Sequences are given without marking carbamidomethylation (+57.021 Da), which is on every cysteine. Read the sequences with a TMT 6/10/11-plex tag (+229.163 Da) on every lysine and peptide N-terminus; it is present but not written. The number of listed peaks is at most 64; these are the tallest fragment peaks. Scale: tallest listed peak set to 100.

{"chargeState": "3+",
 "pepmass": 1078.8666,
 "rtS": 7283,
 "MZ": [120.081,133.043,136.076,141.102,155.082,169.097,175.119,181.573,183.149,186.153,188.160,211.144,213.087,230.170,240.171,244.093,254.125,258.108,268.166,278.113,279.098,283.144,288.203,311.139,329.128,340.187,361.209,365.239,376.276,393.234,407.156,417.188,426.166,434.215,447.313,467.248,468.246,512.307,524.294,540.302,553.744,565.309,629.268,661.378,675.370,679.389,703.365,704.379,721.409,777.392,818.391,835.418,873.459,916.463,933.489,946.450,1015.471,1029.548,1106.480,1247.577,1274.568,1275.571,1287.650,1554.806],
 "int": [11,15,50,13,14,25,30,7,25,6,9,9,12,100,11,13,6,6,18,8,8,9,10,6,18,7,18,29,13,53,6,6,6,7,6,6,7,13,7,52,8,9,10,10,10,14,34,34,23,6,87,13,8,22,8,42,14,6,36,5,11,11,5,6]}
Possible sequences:
* YFYDQCPAVAGYGPIEQLPDYNRIR - 90%
Molecular formula: C145[13C]4H217N36[15N]O42S; Mass error: -0.8 ppm; Cleavages seen: 11 of 24; Protein: Cytochrome b-c1 complex subunit 1, mitochondrial (Uqcrc1, Q9CZ13); Location: 448-472; Organism: Mus musculus; Neutral mass: 3233.578 Da
Fragment annotation: 120.081 (imm. F) | 133.043 (imm. C(cam)) | 136.076 (imm. Y) | 141.102 (int PA-CO) | 155.082 (int GP) | 169.097 (int PA) | 175.119 (y1+) | 183.149 (int PI-CO) | 211.144 (int PI) | 213.087 (int PD) | 230.170 (intact tag) | 244.093 (int DQ) | 258.108 (int EQ) | 268.166 (int PAV) | 278.113 (int YN) | 279.098 (int YD) | 283.144 (int FY-CO) | 288.203 (y2+) | 311.139 (int FY) | 329.128 (int CPA) | 340.187 (int PIE) | 361.209 (y5++) | 365.239 (a1+) | 393.234 (b1+) | 407.156 (int YDQ) | 426.166 (int FYD) | 434.215 (int YNR) | 467.248 (y7++) | 468.246 (int PIEQ) | 512.307 (a2+) | 540.302 (b2+) | 675.370 (a3+) | 703.365 (b3+) | 704.379 (y5-NH3+) | 721.409 (y5+) | 818.391 (b4+) | 916.463 (y7-NH3+) | 933.489 (y7+) | 946.450 (b5+) | 1029.548 (y8-NH3+) | 1106.480 (b6+) | 1274.568 (b8+) | 1275.571 (b8+ isotope)

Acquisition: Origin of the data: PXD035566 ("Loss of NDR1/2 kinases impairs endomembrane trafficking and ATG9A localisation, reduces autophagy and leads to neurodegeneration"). Sample from Mus musculus. The sample: strain: C57BL/6J background; material: hippocampus; time: postnatal day 20; extract: total proteome (phospho-enrichment flow-through), high-pH reversed-phase fraction; tmt mix: 5 control and 5 Ndr1/2 double knockout hippocampi; fraction: high-pH fraction 4. Proteolysis: trypsin. The measurements used Orbitrap Eclipse as the mass spectrometer and HCD for fragmentation.